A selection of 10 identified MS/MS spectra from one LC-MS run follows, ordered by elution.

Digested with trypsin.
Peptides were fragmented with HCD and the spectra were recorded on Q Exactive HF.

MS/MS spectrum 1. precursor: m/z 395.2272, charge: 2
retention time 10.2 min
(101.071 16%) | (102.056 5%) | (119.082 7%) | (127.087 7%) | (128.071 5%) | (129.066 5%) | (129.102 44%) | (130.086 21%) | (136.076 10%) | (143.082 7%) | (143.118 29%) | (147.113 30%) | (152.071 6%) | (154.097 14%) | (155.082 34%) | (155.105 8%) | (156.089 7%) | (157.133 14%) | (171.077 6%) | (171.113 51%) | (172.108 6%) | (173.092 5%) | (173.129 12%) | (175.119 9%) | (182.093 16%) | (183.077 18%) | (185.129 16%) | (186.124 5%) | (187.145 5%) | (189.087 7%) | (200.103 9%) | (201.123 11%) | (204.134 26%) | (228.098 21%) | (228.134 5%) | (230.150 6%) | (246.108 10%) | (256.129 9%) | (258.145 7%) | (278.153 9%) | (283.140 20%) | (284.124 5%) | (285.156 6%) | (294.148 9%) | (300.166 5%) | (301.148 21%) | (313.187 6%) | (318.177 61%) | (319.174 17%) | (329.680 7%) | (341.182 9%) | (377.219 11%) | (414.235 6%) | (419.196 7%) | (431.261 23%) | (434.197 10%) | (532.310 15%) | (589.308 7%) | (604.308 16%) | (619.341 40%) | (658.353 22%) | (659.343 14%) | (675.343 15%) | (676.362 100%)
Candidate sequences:
1. LGSTINGK, firm
Mods: none
Chemical formula: C33H60N10O12
Precursor error: +0.8 ppm
Bonds covered: 7 of 7
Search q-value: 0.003
Annotated peaks: 129.102 is y1-H2O | 130.086 is y1-NH3 | 143.118 is a2 | 147.113 is y1 | 171.077 is internal-ST-H2O | 171.113 is b2 | 186.124 is y2-H2O | 189.087 is internal-ST | 204.134 is y2 | 228.098 is internal-GST-H2O | 228.134 is internal-IN | 230.150 is a3 | 246.108 is internal-GST | 258.145 is b3 | 285.156 is internal-ING | 300.166 is y3-H2O | 301.148 is y3-NH3 | 318.177 is y3 | 329.680 is y7-H2O²⁺ | 341.182 is b4-H2O | 414.235 is y4-NH3 | 431.261 is y4 | 532.310 is y5 | 619.341 is y6 | 658.353 is y7-H2O | 676.362 is y7

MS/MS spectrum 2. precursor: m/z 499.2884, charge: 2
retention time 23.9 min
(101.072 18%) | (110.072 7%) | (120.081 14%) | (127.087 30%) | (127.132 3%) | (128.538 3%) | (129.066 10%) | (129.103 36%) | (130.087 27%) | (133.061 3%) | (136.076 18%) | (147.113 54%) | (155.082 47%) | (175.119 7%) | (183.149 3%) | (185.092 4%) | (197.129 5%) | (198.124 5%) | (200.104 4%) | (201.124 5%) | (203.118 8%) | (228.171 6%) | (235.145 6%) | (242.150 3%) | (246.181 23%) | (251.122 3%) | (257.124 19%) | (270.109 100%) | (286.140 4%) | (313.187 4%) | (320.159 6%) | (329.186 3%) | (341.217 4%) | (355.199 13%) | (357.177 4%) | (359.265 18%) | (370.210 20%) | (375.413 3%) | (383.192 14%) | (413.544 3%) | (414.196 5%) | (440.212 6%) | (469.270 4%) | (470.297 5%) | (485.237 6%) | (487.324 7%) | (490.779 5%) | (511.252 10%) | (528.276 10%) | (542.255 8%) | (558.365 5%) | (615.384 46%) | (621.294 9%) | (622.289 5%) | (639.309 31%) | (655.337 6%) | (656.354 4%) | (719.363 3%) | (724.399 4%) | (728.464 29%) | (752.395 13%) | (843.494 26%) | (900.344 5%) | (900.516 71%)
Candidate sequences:
1. PGDLGAQIVK, firm
Mods: none
Chemical formula: C44H76N12O14
Precursor error: +1.9 ppm
Bonds covered: 9 of 9
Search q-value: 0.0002
Annotated peaks: 101.072 is immonium Q | 127.087 is a2 | 129.066 is internal-GA | 129.103 is y1-H2O | 130.087 is y1-NH3 | 147.113 is y1 | 155.082 is b2 | 200.104 is internal-AQ | 228.171 is y2-H2O | 242.150 is internal-QI | 246.181 is y2 | 257.124 is internal-GAQ | 270.109 is b3 | 286.140 is internal-GDL | 313.187 is internal-AQI | 341.217 is internal-QIV | 355.199 is a4 | 357.177 is internal-DLGA | 359.265 is y3 | 370.210 is internal-LGAQ | 383.192 is b4 | 440.212 is b5 | 470.297 is y4-NH3 | 487.324 is y4 | 490.779 is precursor-NH3²⁺ | 511.252 is b6 | 558.365 is y5 | 615.384 is y6 | 621.294 is b7-H2O | 622.289 is b7-NH3 | 639.309 is b7 | 724.399 is a8 | 728.464 is y7 | 752.395 is b8 | 843.494 is y8 | 900.516 is y9

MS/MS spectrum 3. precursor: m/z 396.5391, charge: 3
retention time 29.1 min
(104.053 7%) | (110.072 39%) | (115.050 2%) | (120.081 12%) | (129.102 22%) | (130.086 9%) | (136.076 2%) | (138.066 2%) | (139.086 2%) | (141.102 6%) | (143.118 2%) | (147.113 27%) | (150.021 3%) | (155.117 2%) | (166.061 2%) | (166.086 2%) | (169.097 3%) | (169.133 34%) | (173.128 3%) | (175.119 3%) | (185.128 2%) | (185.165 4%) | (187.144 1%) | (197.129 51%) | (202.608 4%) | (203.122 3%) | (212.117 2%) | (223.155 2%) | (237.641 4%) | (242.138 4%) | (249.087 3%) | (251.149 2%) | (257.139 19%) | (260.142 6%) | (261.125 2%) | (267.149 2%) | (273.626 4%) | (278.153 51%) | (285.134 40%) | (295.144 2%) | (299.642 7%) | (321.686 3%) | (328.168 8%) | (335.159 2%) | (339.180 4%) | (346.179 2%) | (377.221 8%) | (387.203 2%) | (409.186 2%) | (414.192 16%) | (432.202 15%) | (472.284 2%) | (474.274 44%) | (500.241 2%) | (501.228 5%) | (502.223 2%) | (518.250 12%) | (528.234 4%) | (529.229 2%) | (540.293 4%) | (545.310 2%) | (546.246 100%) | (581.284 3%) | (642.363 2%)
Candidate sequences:
1. HFFNPAPVMK, firm
Mods: none
Chemical formula: C57H82N14O12S
Precursor error: -0.2 ppm
Bonds covered: 8 of 9
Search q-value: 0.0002
Annotated peaks: 104.053 is immonium M | 110.072 is immonium H | 120.081 is immonium F | 129.102 is y1-H2O | 130.086 is y1-NH3 | 141.102 is internal-PA-CO | 147.113 is y1 | 169.097 is internal-PA | 169.133 is internal-PV-CO | 197.129 is internal-PV | 237.641 is y4²⁺ | 257.139 is a2 | 260.142 is y2-H2O | 261.125 is y2-NH3 | 267.149 is internal-FF-CO | 273.626 is b4²⁺ | 278.153 is y2 | 285.134 is b2 | 295.144 is internal-FF | 321.686 is y6²⁺ | 328.168 is internal-PVM | 377.221 is y3 | 409.186 is internal-FFN | 414.192 is b3-H2O | 432.202 is b3 | 474.274 is y4 | 518.250 is a4 | 528.234 is b4-H2O | 545.310 is y5 | 546.246 is b4 | 642.363 is y6

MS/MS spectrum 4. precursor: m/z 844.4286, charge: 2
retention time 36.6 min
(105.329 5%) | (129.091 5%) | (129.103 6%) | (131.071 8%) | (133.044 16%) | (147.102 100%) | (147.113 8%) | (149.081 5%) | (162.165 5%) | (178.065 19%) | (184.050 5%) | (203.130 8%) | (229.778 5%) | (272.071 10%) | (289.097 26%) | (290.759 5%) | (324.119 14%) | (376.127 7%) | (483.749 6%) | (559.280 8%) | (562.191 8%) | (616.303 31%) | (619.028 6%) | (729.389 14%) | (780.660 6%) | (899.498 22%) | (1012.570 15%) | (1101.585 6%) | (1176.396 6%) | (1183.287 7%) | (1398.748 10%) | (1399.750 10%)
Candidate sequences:
1. C(+57.02)QSGEIIGIIGPNGSGK via the M+1 peak, firm
Mods: carbamidomethylation on C1
Chemical formula: C70H119N21O25S
Bonds covered: 9 of 16
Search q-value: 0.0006
Annotated peaks: 129.103 is y1-H2O | 133.044 is a1 | 147.113 is y1 | 272.071 is b2-NH3 | 289.097 is b2 | 376.127 is b3 | 559.280 is y6 | 562.191 is b5 | 616.303 is y7 | 729.389 is y8 | 899.498 is y10 | 1012.570 is y11 | 1398.748 is y15 | 1399.750 is y15+i

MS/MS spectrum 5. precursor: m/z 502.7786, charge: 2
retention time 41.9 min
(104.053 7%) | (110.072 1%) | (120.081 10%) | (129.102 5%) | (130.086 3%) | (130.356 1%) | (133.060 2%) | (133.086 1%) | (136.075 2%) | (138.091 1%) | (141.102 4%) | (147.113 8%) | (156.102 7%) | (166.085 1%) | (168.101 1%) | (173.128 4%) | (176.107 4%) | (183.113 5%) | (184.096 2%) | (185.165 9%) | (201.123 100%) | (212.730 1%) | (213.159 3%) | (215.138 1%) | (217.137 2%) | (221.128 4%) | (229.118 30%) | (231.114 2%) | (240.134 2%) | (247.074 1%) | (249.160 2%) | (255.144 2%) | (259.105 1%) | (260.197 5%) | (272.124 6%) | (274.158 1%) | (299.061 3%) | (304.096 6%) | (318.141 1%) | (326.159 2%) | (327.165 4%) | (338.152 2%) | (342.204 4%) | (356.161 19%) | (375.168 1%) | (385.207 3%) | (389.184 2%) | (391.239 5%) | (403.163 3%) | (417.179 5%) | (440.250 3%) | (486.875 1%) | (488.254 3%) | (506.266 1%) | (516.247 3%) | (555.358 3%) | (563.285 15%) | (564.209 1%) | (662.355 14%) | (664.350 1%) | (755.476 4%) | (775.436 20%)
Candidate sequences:
1. DILVGDMIK via the M+1 peak, firm
Mods: none
Chemical formula: C44H78N10O14S
Bonds covered: 7 of 8
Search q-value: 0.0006
Annotated peaks: 104.053 is immonium M | 129.102 is y1-H2O | 130.086 is y1-NH3 | 147.113 is y1 | 185.165 is internal-LV-CO | 201.123 is a2 | 213.159 is internal-LV | 229.118 is b2 | 247.074 is internal-DM | 260.197 is y2 | 272.124 is internal-VGD | 304.096 is internal-GDM | 342.204 is b3 | 385.207 is internal-LVGD | 391.239 is y3 | 403.163 is internal-VGDM | 417.179 is internal-GDMI | 488.254 is y4-H2O | 506.266 is y4 | 563.285 is y5 | 662.355 is y6 | 775.436 is y7

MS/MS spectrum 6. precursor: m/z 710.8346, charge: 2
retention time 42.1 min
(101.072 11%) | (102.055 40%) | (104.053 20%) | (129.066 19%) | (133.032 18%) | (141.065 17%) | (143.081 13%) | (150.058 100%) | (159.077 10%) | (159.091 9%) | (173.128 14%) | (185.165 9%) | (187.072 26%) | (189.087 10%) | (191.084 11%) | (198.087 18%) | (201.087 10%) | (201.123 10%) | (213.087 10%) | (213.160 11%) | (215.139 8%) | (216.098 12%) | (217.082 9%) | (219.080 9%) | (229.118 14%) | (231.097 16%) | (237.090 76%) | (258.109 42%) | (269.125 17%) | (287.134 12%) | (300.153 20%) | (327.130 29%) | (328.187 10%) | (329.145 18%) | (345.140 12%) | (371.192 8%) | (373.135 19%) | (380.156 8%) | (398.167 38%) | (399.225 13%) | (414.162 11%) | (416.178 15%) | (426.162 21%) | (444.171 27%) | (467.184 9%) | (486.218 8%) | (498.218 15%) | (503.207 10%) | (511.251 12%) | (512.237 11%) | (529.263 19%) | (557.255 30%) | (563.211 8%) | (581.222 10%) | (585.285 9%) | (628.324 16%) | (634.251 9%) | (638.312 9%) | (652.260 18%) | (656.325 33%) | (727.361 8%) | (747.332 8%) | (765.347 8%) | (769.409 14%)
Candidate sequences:
1. AGEADLVIAGGTESM, firm
Mods: none
Chemical formula: C58H97N15O24S
Precursor error: -0.4 ppm
Bonds covered: 11 of 14
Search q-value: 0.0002
Annotated peaks: 101.072 is a2 | 102.055 is immonium E | 104.053 is immonium M | 129.066 is b2 | 141.065 is internal-GT-H2O | 150.058 is y1 | 159.077 is internal-GT | 185.165 is internal-LV-CO | 187.072 is internal-GE | 189.087 is internal-ES-CO | 198.087 is internal-GGT-H2O | 201.087 is internal-EA | 201.123 is internal-DL-CO | 213.087 is internal-TE-H2O | 213.160 is internal-LV | 216.098 is internal-GGT | 217.082 is internal-ES | 219.080 is y2-H2O | 229.118 is internal-DL | 231.097 is internal-TE | 237.090 is y2 | 258.109 is b3 | 287.134 is internal-AGGT | 300.153 is internal-ADL | 328.187 is internal-DLV | 329.145 is b4 | 345.140 is internal-GGTE | 373.135 is internal-GEAD | 399.225 is internal-ADLV | 416.178 is a5 | 426.162 is b5-H2O | 444.171 is b5 | 467.184 is y4 | 529.263 is a6 | 557.255 is b6 | 563.211 is y6-H2O | 581.222 is y6 | 634.251 is y7-H2O | 638.312 is b7-H2O | 652.260 is y7 | 656.325 is b7 | 747.332 is y8-H2O | 765.347 is y8 | 769.409 is b8

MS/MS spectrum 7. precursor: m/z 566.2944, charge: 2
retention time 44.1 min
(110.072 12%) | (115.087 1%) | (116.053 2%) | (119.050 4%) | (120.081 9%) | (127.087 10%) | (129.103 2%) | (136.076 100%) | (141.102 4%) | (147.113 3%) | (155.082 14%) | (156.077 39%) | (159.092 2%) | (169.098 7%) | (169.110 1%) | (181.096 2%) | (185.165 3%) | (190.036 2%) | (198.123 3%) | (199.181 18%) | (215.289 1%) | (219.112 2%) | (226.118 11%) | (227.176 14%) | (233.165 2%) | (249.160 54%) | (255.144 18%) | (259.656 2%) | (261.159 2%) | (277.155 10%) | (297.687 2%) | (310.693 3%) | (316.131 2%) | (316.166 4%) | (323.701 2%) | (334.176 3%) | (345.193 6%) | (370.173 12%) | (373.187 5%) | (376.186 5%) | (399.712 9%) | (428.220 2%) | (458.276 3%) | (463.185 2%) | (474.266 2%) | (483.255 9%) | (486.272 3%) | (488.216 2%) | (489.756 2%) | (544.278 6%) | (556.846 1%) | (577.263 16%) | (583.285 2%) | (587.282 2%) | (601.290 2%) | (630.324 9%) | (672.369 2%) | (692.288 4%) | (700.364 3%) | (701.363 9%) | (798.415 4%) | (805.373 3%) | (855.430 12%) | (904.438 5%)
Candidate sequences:
1. YLGPAFIDVH, firm
Mods: none
Chemical formula: C55H78N12O14
Precursor error: -1.6 ppm
Bonds covered: 8 of 9
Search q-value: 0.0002
Annotated peaks: 110.072 is immonium H | 120.081 is immonium F | 127.087 is internal-GP-CO | 136.076 is immonium Y | 141.102 is internal-PA-CO | 155.082 is internal-GP | 156.077 is y1 | 169.098 is internal-PA | 219.112 is internal-AF | 226.118 is internal-GPA | 233.165 is internal-FI-CO | 249.160 is a2 | 255.144 is y2 | 261.159 is internal-FI | 277.155 is b2 | 316.166 is b3-H2O | 334.176 is b3 | 370.173 is y3 | 373.187 is internal-GPAF | 376.186 is internal-FID | 399.712 is y7²⁺ | 428.220 is y8²⁺ | 483.255 is y4 | 544.278 is internal-PAFID | 630.324 is y5 | 701.363 is y6 | 798.415 is y7 | 855.430 is y8

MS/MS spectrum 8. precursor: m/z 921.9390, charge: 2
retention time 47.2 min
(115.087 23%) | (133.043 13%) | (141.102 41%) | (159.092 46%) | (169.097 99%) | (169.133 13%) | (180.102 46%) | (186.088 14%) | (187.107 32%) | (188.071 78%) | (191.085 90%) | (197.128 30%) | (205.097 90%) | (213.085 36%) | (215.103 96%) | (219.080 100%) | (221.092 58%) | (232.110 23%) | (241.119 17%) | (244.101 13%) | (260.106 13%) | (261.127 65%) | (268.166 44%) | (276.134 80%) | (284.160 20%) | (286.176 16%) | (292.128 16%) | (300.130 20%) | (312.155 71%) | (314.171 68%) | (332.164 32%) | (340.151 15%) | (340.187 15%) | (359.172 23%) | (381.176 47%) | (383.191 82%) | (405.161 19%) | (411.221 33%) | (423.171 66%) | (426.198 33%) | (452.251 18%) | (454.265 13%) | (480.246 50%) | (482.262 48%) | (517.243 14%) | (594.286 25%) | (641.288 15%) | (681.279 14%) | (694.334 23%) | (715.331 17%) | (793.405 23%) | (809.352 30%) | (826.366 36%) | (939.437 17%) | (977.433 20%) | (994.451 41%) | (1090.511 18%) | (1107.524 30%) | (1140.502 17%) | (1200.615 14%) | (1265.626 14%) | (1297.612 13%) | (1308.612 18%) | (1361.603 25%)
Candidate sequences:
1. VDVPAPDVNTNGQIM(+15.99)AW, firm
Mods: oxidation on M15
Chemical formula: C80H123N21O27S
Precursor error: +0.9 ppm
Bonds covered: 9 of 16
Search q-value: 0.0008
Annotated peaks: 159.092 is immonium W | 187.107 is a2 | 205.097 is y1 | 215.103 is b2 | 268.166 is internal-VPA | 276.134 is y2 | 286.176 is a3 | 300.130 is internal-NGQ | 312.155 is internal-DVP | 314.171 is b3 | 332.164 is internal-IM(+15.99)A | 359.172 is y3-CH4SO | 381.176 is internal-PAPD | 383.191 is internal-DVPA | 405.161 is y3-H2O | 411.221 is b4 | 423.171 is y3 | 426.198 is internal-PDVN | 454.265 is a5 | 480.246 is internal-PAPDV | 482.262 is b5 | 594.286 is internal-PAPDVN | 641.288 is internal-PDVNTN | 694.334 is b7 | 793.405 is b8 | 1297.612 is y12-CH4SO | 1361.603 is y12

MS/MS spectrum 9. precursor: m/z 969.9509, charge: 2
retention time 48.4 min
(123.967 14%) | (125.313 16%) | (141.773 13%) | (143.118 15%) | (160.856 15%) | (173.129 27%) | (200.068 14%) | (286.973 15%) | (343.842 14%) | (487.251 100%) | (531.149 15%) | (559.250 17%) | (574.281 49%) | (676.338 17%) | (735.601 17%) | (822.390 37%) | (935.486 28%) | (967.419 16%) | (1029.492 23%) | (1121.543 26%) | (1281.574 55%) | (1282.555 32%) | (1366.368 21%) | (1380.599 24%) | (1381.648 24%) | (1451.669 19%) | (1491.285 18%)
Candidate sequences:
1. GMLDAAVC(+57.02)GEIFTSPGADK, good
Mods: carbamidomethylation on C8
Chemical formula: C82H131N21O29S2
Precursor error: +0.5 ppm
Bonds covered: 8 of 18
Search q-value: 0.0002
Annotated peaks: 487.251 is y5 | 559.250 is b6 | 574.281 is y6 | 822.390 is y8 | 935.486 is y9 | 1121.543 is y11 | 1281.574 is y12 | 1451.669 is y14

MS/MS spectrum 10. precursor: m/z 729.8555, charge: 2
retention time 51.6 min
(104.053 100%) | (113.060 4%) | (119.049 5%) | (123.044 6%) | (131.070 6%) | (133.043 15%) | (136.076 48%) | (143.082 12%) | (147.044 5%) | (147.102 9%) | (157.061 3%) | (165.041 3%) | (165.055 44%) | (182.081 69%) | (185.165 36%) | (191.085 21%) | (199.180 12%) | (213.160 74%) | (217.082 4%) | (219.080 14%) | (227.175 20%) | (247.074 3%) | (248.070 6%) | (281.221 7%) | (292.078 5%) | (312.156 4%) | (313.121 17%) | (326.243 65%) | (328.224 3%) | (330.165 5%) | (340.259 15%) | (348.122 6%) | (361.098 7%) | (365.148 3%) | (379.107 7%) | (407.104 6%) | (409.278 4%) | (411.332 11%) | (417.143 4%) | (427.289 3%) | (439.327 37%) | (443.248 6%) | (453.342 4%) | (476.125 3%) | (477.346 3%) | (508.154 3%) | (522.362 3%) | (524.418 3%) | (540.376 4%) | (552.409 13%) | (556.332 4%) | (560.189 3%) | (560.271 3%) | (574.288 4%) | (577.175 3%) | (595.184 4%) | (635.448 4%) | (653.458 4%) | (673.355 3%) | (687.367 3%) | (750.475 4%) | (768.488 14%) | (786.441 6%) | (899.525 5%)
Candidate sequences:
1. VLLLITDMC(+57.02)SMY, firm
Mods: carbamidomethylation on C9
Chemical formula: C64H107N13O19S3
Precursor error: -0.3 ppm
Bonds covered: 9 of 11
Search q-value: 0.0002
Annotated peaks: 104.053 is immonium M | 133.043 is immonium C(cam) | 136.076 is immonium Y | 182.081 is y1 | 185.165 is a2 | 191.085 is internal-SM-CO | 199.180 is internal-LL-CO | 213.160 is b2 | 217.082 is internal-TD | 219.080 is internal-SM | 227.175 is internal-LL | 247.074 is internal-DM | 248.070 is internal-C(+57.02)S | 292.078 is internal-MC(+57.02) | 312.156 is internal-ITD-H2O | 313.121 is y2 | 326.243 is b3 | 328.224 is internal-LIT | 330.165 is internal-ITD | 340.259 is internal-LLL | 348.122 is internal-TDM | 361.098 is internal-MC(+57.02)S-H2O | 379.107 is internal-MC(+57.02)S | 407.104 is internal-DMC(+57.02) | 411.332 is a4 | 439.327 is b4 | 443.248 is internal-LITD | 453.342 is internal-LLLI | 508.154 is internal-TDMC(+57.02) | 524.418 is a5 | 552.409 is b5 | 560.189 is y4 | 635.448 is b6-H2O | 653.458 is b6 | 750.475 is b7-H2O | 768.488 is b7 | 899.525 is b8